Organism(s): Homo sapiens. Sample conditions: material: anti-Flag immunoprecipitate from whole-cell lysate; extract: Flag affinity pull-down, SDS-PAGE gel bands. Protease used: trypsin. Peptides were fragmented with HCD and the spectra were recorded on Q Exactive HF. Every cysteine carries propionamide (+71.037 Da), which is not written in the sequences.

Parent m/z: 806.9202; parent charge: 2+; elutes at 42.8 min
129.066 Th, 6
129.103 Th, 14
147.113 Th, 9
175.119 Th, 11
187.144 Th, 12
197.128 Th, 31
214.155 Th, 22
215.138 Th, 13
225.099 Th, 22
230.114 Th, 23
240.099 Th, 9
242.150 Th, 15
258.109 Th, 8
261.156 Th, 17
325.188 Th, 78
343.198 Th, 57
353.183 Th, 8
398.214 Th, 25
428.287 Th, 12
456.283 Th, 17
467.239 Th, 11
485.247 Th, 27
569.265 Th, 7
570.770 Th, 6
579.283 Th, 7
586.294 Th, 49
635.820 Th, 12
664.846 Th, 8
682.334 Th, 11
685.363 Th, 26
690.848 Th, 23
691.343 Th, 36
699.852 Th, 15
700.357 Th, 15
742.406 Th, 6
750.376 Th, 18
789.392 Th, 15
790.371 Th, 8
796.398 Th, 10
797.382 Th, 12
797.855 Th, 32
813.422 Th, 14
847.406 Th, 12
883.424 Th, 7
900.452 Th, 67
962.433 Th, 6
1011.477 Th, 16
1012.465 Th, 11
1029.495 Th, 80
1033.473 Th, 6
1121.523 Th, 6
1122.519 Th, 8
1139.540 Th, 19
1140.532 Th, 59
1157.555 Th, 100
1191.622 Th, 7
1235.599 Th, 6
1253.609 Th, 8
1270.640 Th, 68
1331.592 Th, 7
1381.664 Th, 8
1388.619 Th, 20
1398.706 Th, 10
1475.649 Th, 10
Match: LTQIQESQVTSHNK
Probability correct: 99%
Mods: none; Precursor error: +2.6 ppm; Intensity explained: 84%; From protein: RNA polymerase-associated protein RTF1 homolog (RTF1, Q92541); Protein's organism: Homo sapiens; Order not shown by the fragments: none
Fragment ions: y1-H2O at 129.103 | y1 at 147.113 | a2 at 187.144 | b2-H2O at 197.128 | int QI-CO at 214.155 | b2 at 215.138 | int SH at 225.099 | int TQ at 230.114 | int QE-H2O at 240.099 | int QI at 242.150 | int QE at 258.109 | y2 at 261.156 | b3-H2O at 325.188 | b3 at 343.198 | y3 at 398.214 | a4 at 428.287 | b4 at 456.283 | y4-H2O at 467.239 | y4 at 485.247 | y5-NH3 at 569.265 | y10-NH3++ at 570.770 | y10++ at 579.283 | y5 at 586.294 | y11++ at 635.820 | y6 at 685.363 | y12-H2O++ at 690.848 | y12-NH3++ at 691.343 | y12++ at 699.852 | y12++ 13C at 700.357 | y13++ at 750.376 | y7-NH3 at 796.398 | y7 at 813.422 | y8-NH3 at 883.424 | y8 at 900.452 | y9-H2O at 1011.477 | y9-NH3 at 1012.465 | y9 at 1029.495 | y10-H2O at 1139.540 | y10-NH3 at 1140.532 | y10 at 1157.555 | y11-NH3 at 1253.609 | y11 at 1270.640 | y12-NH3 at 1381.664 | y12 at 1398.706